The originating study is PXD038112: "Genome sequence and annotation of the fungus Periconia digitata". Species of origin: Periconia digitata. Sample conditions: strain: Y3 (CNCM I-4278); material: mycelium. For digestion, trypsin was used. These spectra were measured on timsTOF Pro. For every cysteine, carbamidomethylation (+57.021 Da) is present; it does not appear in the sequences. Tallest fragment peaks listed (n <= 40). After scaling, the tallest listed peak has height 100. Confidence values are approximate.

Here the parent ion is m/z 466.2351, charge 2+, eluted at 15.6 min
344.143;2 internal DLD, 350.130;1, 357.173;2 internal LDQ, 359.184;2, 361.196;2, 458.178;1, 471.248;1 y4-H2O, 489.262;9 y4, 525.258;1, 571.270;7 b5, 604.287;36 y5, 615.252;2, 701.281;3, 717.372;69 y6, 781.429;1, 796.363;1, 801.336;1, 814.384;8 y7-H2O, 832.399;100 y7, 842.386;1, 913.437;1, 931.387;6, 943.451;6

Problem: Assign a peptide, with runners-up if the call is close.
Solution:
1. VDLDQVDK 99%

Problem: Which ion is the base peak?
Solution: Peak at m/z 832.399, assigned y7: the last 7 residues (DLDQVDK), charge 1+.